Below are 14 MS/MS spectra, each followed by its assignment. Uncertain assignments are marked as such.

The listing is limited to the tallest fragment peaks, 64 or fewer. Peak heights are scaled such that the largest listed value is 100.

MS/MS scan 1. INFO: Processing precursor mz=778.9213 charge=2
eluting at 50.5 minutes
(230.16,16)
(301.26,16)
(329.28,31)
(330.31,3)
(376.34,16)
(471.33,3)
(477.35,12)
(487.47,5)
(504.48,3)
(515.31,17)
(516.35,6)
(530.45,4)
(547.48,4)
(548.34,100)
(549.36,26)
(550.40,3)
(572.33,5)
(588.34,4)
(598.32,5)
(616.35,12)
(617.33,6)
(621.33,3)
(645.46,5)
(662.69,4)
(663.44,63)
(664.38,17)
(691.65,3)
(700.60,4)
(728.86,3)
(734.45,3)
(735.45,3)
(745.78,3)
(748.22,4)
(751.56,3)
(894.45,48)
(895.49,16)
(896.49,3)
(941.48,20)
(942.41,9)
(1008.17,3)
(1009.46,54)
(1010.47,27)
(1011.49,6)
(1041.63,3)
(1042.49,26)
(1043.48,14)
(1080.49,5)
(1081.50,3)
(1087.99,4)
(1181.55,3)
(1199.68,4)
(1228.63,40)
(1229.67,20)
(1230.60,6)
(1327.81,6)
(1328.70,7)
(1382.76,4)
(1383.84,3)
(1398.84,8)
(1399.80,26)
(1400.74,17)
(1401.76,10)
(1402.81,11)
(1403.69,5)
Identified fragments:
376.34 y1 +K(+229.16)
477.35 y2 +T
548.34 y3 +A
663.44 y4 +D
941.48 y6 +YD
471.33 y6++
1042.49 y7 +T
1228.63 y8 +W
329.28 b1 +(+229.16)-V
515.31 b2 +W
616.35 b3 +T
894.45 b5 +YD
1009.46 b6 +D
1080.49 b7 +A
1181.55 b8 +T
645.46 y4-H2O
598.32 b3-H2O
301.26 a1
487.47 a2
588.34 a3
516.35 b2 M+1
549.36 y3 M+1
617.33 b3 M+1
664.38 y4 M+1
895.49 b5 M+1
942.41 y6 M+1
1010.47 b6 M+1
1043.48 y7 M+1
1081.50 b7 M+1
1229.67 y8 M+1
Peptide call: (+229.16)-VWTYDDATK(+229.16)
Confidence: 0.99

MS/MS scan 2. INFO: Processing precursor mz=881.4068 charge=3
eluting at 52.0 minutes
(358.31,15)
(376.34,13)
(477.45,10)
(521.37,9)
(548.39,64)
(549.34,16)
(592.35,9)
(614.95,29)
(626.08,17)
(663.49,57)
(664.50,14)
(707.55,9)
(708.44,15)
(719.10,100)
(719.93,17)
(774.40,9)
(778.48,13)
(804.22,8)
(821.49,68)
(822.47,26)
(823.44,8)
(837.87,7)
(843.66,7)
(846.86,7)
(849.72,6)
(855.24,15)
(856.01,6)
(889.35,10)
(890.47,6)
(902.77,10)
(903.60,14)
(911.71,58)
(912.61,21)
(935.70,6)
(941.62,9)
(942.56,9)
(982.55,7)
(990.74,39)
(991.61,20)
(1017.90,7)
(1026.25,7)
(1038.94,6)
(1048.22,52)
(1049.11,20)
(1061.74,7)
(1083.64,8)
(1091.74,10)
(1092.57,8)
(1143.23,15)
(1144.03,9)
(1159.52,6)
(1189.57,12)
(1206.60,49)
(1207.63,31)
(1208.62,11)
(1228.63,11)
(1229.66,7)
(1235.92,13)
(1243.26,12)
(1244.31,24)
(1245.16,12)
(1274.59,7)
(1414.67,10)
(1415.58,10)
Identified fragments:
376.34 y1 +K(+229.16)
477.45 y2 +T
548.39 y3 +A
663.49 y4 +D
778.48 y5 +D
941.62 y6 +Y
1228.63 y8 +WT
614.95 y8++
719.10 y10++ +GE(+21.98)
911.71 y14++
1026.25 y16++ +ND
1061.74 y17++ +A
1143.23 y18++ +Y
358.31 b1 +(+229.16)-Q
521.37 b2 +Y
592.35 b3 +A
821.49 b5 +ND
935.70 b6 +N
1091.74 b8 +GV
1206.60 b9 +D
1414.67 b11 +GE(+21.98)
990.74 b15++
1048.22 b16++ +D
1083.64 b17++ +A
1189.57 b9-NH3
1038.94 b16-H2O++
549.34 y3 M+1
664.50 y4 M+1
822.47 b5 M+1
1092.57 b8 M+1
1207.63 b9 M+1
1229.66 y8 M+1
1415.58 b11 M+1
Peptide call: (+229.16)-QYANDNGVDGEWTYDDATK(+229.16) + a sodium ion in place of a proton (+21.982 Da) (site open)
Confidence: 0.90

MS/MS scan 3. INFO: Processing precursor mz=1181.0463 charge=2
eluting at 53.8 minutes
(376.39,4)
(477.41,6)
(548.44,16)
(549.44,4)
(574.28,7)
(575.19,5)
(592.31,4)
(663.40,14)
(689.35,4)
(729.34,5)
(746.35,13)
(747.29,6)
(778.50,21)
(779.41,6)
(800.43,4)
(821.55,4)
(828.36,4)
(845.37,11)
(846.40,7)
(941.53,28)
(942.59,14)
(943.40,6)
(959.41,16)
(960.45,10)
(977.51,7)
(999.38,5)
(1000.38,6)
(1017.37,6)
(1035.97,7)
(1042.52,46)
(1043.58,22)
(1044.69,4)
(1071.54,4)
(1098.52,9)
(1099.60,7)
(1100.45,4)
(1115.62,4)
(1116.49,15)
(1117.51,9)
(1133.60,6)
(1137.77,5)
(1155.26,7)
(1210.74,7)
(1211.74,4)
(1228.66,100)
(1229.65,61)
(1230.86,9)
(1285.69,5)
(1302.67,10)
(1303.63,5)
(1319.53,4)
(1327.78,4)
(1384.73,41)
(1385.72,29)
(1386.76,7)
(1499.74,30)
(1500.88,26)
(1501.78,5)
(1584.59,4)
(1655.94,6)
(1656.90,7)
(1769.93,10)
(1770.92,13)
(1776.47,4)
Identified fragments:
376.39 y1 +K(+229.16)
477.41 y2 +T
548.44 y3 +A
663.40 y4 +D
778.50 y5 +D
941.53 y6 +Y
1042.52 y7 +T
1228.66 y8 +W
1327.78 y9 +V
1384.73 y10 +G
1499.74 y11 +D
1655.94 y13 +GV
828.36 y13++
1769.93 y14 +N
592.31 b5
977.51 b9
1133.60 b11 +GV
1319.53 b12 +W
1210.74 y8-H2O
574.28 b5-H2O
689.35 b6-NH3
746.35 b7-NH3
845.37 b8-NH3
959.41 b9-H2O
1017.37 b10-NH3
1115.62 b11-H2O
1116.49 b11-NH3
1302.67 b12-NH3
549.44 y3 M+1
747.29 b7-NH3 M+1
779.41 y5 M+1
846.40 b8-NH3 M+1
942.59 y6 M+1
1043.58 y7 M+1
1117.51 b11-NH3 M+1
1211.74 y8-H2O M+1
1229.65 y8 M+1
1303.63 b12-NH3 M+1
1385.72 y10 M+1
1500.88 y11 M+1
1656.90 y13 M+1
1770.92 y14 M+1
Peptide call: QYANDNGVDGVWTYDDATK(+229.16)
Confidence: 0.99

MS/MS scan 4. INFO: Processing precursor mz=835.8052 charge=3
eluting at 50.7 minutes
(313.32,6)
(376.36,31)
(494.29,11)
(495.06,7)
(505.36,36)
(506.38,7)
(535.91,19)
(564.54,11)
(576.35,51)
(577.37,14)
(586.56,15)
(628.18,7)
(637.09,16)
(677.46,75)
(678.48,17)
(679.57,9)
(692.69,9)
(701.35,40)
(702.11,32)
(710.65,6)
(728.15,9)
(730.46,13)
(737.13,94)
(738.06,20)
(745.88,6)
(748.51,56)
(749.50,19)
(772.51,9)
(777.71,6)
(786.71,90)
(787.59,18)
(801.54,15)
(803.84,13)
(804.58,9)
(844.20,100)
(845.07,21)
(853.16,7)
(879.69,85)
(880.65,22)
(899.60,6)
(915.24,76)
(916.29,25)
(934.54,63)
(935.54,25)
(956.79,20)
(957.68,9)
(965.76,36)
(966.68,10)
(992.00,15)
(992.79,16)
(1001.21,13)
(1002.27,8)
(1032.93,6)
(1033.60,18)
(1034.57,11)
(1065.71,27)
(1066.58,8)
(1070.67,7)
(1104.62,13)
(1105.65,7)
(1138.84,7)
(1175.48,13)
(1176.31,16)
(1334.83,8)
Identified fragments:
376.36 y1 +K(+229.16)
505.36 y2 +E
576.35 y3 +A
677.46 y4 +T
748.51 y5 +A
934.54 y7 +DA
1033.60 y8 +V
1104.62 y9 +A
1334.83 y11 +TE
853.16 y15++
494.29 b5++
1070.67 b6 +T(-18.01)
535.91 b6++
586.56 b7++ +T
637.09 b8++ +T
701.35 b9++ +E
737.13 b10++ +A
786.71 b11++ +V
844.20 b12++ +D
879.69 b13++ +A
915.24 b14++ +A
965.76 b15++ +T
1001.21 b16++ +A
1065.71 b17++ +E
730.46 y5-H2O
728.15 b10-H2O++
777.71 b11-H2O++
956.79 b15-H2O++
801.54 b3 or y6-H2O
506.38 y2 M+1
577.37 y3 M+1
678.48 y4 M+1
749.50 y5 M+1
935.54 y7 M+1
1034.57 y8 M+1
1105.65 y9 M+1
Peptide call: (+229.16)-TLK(+229.16)GET(-18.01)TTEAVDAATAEK(+229.16)
Confidence: 0.50
Alternatives: (+229.16)-T(-18.01)LK(+229.16)GETTTEAVDAATAEK(+229.16) (0.20); (+229.16)-TLK(+229.16)GE(-18.01)TTTEAVDAATAEK(+229.16) (0.10); (+229.16)-TLK(+229.16)GETT(-18.01)TEAVDAATAEK(+229.16) (0.05)

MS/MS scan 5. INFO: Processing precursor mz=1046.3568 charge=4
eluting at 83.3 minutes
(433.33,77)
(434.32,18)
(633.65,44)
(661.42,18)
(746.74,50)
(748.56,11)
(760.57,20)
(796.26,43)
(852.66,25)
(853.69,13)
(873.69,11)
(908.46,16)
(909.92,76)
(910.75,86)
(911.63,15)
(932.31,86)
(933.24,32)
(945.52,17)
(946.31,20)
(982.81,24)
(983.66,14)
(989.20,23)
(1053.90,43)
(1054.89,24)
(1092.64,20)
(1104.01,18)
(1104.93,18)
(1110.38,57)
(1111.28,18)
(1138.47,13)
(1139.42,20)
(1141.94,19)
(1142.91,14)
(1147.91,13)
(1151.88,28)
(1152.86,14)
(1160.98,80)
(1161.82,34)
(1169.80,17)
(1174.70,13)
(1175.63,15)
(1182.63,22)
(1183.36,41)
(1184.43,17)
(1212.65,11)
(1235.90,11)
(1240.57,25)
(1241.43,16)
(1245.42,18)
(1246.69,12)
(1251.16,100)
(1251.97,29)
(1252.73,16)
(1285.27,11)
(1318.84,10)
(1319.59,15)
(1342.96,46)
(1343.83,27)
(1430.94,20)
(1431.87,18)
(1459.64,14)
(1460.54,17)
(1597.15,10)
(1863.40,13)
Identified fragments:
433.33 y2 +GK(+229.16)
661.42 y4 +IN(+0.98)
760.57 y5 +V
873.69 y6 +L
932.31 y13++
982.81 y14++ +T
1182.63 y18++
1240.57 y19++ +D
1459.64 y23++
1092.64 y24+++ +K(+229.16)
908.46 b6
633.65 b7++ +K(+229.16)
746.74 b9++ +PE
796.26 b10++ +V
852.66 b11++ +I
909.92 b12++ +D
945.52 b13++ +A
989.20 b14++ +S
1053.90 b15++ +E
1110.38 b16++ +L
1160.98 b17++ +T
1141.94 b25+++
1251.16 b28+++ +VIN(+0.98)
1151.88 b17-H2O++
1104.01 y16++ or b24+++
1212.65 b27+++ or y7-H2O
1235.90 b19-H2O++ or y28+++
434.32 y2 M+1
Peptide call: (+229.16)-TFTVTEK(+229.16)PEVIDASELTPAVTTYK(+229.16)LVIN(+0.98)GK(+229.16)
Confidence: 0.95

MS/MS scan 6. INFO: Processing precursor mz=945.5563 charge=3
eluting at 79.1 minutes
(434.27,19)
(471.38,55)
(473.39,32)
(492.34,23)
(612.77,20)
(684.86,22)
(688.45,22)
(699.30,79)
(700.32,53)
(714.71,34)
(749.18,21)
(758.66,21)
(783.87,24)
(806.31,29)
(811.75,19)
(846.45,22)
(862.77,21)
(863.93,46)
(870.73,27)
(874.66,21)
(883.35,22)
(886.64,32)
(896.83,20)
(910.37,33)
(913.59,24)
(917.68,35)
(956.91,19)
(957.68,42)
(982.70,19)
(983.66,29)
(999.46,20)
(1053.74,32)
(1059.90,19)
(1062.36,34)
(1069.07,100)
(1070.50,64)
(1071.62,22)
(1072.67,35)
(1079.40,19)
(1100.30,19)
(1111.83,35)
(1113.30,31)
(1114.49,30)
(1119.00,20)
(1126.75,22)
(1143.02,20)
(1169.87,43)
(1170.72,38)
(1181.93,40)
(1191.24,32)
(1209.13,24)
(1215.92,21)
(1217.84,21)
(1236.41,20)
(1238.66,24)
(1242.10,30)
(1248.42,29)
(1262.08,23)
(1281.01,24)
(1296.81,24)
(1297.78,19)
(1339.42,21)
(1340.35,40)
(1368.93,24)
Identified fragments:
473.39 y2 +PK(+229.16)
758.66 y4 +ER
886.64 y5 +Q
957.68 y6 +A
1070.50 y7 +L
1169.87 y8 +V
1368.93 y10 +AQ
684.86 y10++
806.31 y12++ +EL
862.77 y13++ +L
1069.07 y17++
471.38 b2 +(+229.16)-LQ
870.73 b6
983.66 b7 +L
1111.83 b8 +Q
883.35 b14++
1181.93 b19++
1071.62 y7 M+1
1170.72 y8 M+1
Peptide call: (+229.16)-LQLN(+0.98)GNLQLELAQVLAQERPK(+229.16)
Confidence: 0.90
Alternatives: (+229.16)-LQLNGN(+0.98)LQLELAQVLAQERPK(+229.16) (0.05)

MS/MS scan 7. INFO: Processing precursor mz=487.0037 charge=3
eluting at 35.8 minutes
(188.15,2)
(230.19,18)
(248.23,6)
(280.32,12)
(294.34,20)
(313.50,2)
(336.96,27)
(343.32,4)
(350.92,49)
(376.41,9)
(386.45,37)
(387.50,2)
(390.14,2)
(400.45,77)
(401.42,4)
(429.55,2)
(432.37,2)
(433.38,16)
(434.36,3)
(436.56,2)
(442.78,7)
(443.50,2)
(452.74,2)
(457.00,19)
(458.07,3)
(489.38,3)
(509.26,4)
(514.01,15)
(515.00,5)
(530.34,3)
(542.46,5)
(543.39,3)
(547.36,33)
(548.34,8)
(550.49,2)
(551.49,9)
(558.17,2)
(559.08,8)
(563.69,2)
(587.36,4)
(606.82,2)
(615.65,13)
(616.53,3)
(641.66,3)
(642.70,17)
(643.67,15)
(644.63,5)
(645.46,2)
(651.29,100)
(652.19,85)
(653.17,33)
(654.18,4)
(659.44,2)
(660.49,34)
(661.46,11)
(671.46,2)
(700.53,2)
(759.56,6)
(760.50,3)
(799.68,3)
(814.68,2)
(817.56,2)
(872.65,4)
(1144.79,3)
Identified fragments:
376.41 y1 +K(+229.16)
433.38 y2 +G
547.36 y3 +N
660.49 y4 +I
759.56 y5 +V
872.65 y6 +L
294.34 b1++ +(+229.16)-K(+229.16)
700.53 b2 +L
350.92 b2++
799.68 b3 +V
400.45 b3++
457.00 b4++ +I
514.01 b5++ +N
542.46 b6++ +G
530.34 y3-NH3
434.36 y2 M+1
548.34 y3 M+1
661.46 y4 M+1
760.50 y5 M+1
Peptide call: (+229.16)-K(+229.16)LVINGK(+229.16)
Confidence: 0.99

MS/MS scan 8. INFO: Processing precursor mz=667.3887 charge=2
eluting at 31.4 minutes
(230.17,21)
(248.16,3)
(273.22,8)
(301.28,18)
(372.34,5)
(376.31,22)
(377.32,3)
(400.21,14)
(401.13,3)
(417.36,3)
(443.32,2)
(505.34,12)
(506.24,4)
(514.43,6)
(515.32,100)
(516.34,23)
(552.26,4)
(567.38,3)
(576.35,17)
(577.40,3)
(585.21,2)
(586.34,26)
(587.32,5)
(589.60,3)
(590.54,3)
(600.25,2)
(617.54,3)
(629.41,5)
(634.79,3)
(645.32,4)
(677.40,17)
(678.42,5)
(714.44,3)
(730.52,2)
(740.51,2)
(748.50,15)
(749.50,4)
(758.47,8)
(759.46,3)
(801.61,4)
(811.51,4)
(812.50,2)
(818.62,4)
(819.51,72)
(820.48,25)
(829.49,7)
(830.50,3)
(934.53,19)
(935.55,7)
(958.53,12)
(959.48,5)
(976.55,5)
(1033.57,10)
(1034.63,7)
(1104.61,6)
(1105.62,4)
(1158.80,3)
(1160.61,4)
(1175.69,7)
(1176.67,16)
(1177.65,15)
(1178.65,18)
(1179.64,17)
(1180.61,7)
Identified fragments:
376.31 y1 +K(+229.16)
505.34 y2 +E
576.35 y3 +A
677.40 y4 +T
748.50 y5 +A
819.51 y6 +A
934.53 y7 +D
1033.57 y8 +V
301.28 b1 +(+229.16)-A
400.21 b2 +V
515.32 b3 +D
586.34 b4 +A
758.47 b6 +AT
829.49 b7 +A
958.53 b8 +E
740.51 b6-H2O
811.51 b7-H2O
273.22 a1
372.34 a2
629.41 a5
377.32 y1 M+1
401.13 b2 M+1
506.24 y2 M+1
516.34 b3 M+1
577.40 y3 M+1
587.32 b4 M+1
678.42 y4 M+1
749.50 y5 M+1
759.46 b6 M+1
812.50 b7-H2O M+1
820.48 y6 M+1
830.50 b7 M+1
935.55 y7 M+1
959.48 b8 M+1
1034.63 y8 M+1
Peptide call: (+229.16)-AVDAATAEK(+229.16)
Confidence: 0.99

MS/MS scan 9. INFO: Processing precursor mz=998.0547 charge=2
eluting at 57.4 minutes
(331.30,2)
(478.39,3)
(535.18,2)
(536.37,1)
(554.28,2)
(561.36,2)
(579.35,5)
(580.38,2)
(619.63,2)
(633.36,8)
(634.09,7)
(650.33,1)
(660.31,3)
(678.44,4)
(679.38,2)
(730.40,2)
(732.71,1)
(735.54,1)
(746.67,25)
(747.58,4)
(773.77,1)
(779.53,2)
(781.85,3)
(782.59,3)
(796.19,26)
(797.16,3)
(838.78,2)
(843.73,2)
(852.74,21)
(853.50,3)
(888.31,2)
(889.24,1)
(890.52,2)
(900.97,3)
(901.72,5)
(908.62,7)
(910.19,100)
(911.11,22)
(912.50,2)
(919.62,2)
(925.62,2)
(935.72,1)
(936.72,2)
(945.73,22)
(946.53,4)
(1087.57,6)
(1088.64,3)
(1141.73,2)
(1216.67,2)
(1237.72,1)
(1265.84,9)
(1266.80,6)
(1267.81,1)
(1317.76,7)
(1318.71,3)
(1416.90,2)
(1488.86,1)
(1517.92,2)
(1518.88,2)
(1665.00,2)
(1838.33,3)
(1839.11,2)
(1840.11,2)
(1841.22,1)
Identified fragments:
633.36 y6
730.40 y7 +P
1087.57 y8 +K(+229.16)
1317.76 y10 +TE
331.30 b1 +(+229.16)-T
478.39 b2 +F
579.35 b3 +T
678.44 b4 +V
779.53 b5 +T
908.62 b6 +E
1265.84 b7 +K(+229.16)
746.67 b9++ +PE
796.19 b10++ +V
852.74 b11++ +I
910.19 b12++ +D
945.73 b13++ +A
561.36 b3-H2O
660.31 b4-H2O
890.52 b6-H2O
580.38 b3 M+1
679.38 b4 M+1
1088.64 y8 M+1
1266.80 b7 M+1
1318.71 y10 M+1
Peptide call: (+229.16)-TFTVTEK(+229.16)PEVIDAS
Confidence: 0.99

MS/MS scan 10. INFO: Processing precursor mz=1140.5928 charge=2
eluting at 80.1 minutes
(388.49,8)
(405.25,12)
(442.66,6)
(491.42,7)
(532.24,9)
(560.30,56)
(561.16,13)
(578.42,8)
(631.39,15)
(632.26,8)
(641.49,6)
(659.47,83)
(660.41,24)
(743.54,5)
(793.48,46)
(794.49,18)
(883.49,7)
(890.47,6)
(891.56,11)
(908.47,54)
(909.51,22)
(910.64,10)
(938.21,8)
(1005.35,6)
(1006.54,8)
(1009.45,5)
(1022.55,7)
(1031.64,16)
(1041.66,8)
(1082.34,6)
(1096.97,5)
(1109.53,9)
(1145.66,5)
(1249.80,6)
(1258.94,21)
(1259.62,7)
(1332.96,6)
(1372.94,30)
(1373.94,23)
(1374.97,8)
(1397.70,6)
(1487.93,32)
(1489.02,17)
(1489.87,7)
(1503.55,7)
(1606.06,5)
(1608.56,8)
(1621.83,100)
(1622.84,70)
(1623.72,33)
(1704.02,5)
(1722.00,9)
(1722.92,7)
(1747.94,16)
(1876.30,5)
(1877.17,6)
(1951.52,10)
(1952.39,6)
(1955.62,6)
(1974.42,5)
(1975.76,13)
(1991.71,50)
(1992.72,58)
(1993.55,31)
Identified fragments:
405.25 y3 +N(+0.98)DR
793.48 y6 +FIQ
908.47 y7 +D
1249.80 y10 +ILD
1621.83 y13 +PQF
560.30 b3 +(+229.16)-TTQ
659.47 b4 +V
1031.64 b7 +PQF
1372.94 b10 +ILD
1487.93 b11 +D
1747.94 b13 +FI
890.47 y7-H2O
1005.35 y8-H2O
1006.54 y8-NH3
1704.02 y14-NH3
641.49 b4-H2O
631.39 a4
561.16 b3 M+1
660.41 b4 M+1
794.49 y6 M+1
909.51 y7 M+1
1373.94 b10 M+1
1489.02 b11 M+1
1622.84 y13 M+1
Peptide call: (+229.16)-TTQVPQFILDDFIQN(+0.98)DR
Confidence: 0.55
Alternatives: (+229.16)-TTQVPQFILDDFIQ(+0.98)NDR (0.15)

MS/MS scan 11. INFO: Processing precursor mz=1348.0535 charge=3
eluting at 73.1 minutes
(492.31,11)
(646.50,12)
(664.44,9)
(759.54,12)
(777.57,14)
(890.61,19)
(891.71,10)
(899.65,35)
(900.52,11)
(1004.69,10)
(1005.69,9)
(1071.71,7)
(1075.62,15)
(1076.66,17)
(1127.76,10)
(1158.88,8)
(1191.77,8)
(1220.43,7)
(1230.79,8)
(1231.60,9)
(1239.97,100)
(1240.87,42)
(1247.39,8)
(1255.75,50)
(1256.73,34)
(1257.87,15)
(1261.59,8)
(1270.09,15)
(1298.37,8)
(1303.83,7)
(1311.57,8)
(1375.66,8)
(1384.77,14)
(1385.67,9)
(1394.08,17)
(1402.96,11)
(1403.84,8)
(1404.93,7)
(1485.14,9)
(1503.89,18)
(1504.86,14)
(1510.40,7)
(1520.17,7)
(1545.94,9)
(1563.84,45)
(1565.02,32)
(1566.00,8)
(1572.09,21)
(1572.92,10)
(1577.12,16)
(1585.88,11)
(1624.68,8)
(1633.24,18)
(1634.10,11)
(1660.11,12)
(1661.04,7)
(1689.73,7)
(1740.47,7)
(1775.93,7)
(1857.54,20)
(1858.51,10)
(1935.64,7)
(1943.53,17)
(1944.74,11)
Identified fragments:
899.65 y7
1071.71 y9 +GD
1158.88 y10 +S
1255.75 y11 +P
1402.96 y12 +F
1503.89 y13 +T
1239.97 y20++
1520.17 y26++
1577.12 y27++ +N
1633.24 y28++ +L
1740.47 y30++ +TI
1775.93 y31++ +A
1857.54 y32++ +Y
492.31 b2 +(+229.16)-VY
664.44 b4 +AT
777.57 b5 +I
890.61 b6 +L
1004.69 b7 +N
1075.62 b8 +A
1563.84 b13
1127.76 b17++
1270.09 b20++ +Q(+0.98)GV
1384.77 y12-H2O
1585.88 y14-NH3
646.50 b4-H2O
759.54 b5-H2O
1545.94 b13-H2O
891.71 b6 M+1
900.52 y7 M+1
1256.73 y11 M+1
1385.67 y12-H2O M+1
1403.84 y12 M+1
1504.86 y13 M+1
1565.02 b13 M+1
Peptide call: (+229.16)-VYATILNAGTNTDGFK(+229.16)EQ(+0.98)GVTFPSGDIQEQLIR
Confidence: 0.35
Alternatives: (+229.16)-VYATILNAGTN(+0.98)TDGFK(+229.16)EQGVTFPSGDIQEQLIR (0.20); (+229.16)-VYATILN(+0.98)AGTNTDGFK(+229.16)EQGVTFPSGDIQEQLIR (0.15); (+229.16)-VYATILNAGTNTDGFK(+229.16)EQGVTFPSGDIQEQLIR via the M+1 peak (0.15)

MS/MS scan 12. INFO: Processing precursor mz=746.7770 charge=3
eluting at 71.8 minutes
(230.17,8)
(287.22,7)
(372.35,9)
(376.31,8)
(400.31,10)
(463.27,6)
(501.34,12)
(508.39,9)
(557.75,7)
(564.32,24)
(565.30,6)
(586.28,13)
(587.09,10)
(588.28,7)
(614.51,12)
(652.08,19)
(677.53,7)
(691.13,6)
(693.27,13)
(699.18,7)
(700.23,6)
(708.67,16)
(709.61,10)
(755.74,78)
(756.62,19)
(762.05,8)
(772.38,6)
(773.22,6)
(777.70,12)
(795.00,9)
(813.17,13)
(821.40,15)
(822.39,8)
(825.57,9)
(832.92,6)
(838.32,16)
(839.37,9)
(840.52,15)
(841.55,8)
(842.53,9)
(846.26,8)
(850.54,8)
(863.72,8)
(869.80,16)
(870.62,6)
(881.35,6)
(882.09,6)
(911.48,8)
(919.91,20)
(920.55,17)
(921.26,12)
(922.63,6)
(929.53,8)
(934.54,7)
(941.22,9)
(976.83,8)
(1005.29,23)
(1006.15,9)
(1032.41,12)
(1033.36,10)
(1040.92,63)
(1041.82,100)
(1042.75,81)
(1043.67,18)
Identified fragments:
376.31 y1 +K(+229.16)
564.32 y3 +ST
693.27 y4 +E
821.40 y6 +GA
934.54 y7 +L
825.57 y13++
508.39 b4++
586.28 b6++ +VG
652.08 b7++ +M
708.67 b8++ +L
772.38 b10++ +GA
565.30 y3 M+1
822.39 y6 M+1
Peptide call: (+229.16)-K(+229.16)EWLVGMLGAESTK(+229.16) via the M+2 peak
Confidence: 0.70

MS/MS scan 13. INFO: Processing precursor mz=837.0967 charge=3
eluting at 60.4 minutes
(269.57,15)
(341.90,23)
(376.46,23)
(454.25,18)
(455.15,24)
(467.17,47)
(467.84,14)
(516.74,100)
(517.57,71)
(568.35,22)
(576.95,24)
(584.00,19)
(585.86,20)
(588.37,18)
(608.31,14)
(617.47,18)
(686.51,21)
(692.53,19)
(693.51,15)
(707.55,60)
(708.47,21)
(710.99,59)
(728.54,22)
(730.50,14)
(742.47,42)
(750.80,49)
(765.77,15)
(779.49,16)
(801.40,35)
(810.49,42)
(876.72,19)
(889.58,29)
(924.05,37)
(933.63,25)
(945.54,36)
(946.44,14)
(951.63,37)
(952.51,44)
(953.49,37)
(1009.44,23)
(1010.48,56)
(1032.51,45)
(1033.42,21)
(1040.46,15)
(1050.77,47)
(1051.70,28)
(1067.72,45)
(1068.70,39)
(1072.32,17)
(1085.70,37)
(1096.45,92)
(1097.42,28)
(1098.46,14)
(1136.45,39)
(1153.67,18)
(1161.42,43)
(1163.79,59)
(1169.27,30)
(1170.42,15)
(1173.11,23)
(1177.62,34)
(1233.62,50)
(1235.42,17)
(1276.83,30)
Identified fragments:
952.51 y8
1009.44 y9 +G
1096.45 y10 +S
1233.62 y11 +H
617.47 y11++
730.50 y13++ +IL
1040.46 y19++
692.53 b4
951.63 b7 +SAT
1050.77 b8 +V
1163.79 b9 +I
1276.83 b10 +L
707.55 b11++ +H
608.31 y11-H2O++
933.63 b7-H2O
779.49 b5 or b13++
1051.70 b8 M+1
Peptide call: (+229.16)-SLYVSATVILHSGSDM(+15.99)VQ(+0.98)AER
Confidence: 0.90

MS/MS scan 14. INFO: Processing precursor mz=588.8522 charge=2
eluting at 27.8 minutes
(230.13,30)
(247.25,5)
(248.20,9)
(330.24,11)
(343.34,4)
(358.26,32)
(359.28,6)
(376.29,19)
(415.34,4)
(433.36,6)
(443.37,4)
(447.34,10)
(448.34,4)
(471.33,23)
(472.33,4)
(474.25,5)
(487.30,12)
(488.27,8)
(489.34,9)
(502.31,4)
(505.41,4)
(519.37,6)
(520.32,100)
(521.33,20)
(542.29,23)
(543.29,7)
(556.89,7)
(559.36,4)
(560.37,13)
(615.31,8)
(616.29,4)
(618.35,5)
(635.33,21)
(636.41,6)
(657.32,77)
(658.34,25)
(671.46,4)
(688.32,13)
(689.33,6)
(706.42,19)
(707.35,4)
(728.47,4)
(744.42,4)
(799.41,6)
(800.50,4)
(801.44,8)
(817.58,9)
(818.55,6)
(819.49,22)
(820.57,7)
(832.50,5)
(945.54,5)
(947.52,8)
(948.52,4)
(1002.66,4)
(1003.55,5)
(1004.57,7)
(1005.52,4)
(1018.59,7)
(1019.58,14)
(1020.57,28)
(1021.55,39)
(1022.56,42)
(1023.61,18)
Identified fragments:
376.29 y1 +K(+229.16)
433.36 y2 +G
520.32 y3 +S
635.33 y4 +N(+0.98)
706.42 y5 +A
819.49 y6 +L
358.26 b1 +(+229.16)-Q
471.33 b2 +L
542.29 b3 +A
657.32 b4 +N(+0.98)
744.42 b5 +S
415.34 y2-H2O
502.31 y3-H2O
618.35 y4-NH3
688.32 y5-H2O
330.24 a1
443.37 a2
472.33 b2 M+1
521.33 y3 M+1
543.29 b3 M+1
636.41 y4 M+1
658.34 b4 M+1
707.35 y5 M+1
820.57 y6 M+1
Peptide call: (+229.16)-QLAN(+0.98)SGK(+229.16)
Confidence: 0.99

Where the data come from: The sample was taken from Homo sapiens. The sample: extract: KDM4C chromatin immunoprecipitation (RIME). Cleavage enzyme: trypsin. Tandem mass spectra were obtained on LTQ Orbitrap Velos by means of CID fragmentation. The fragment scans are low resolution (about ±0.5 m/z).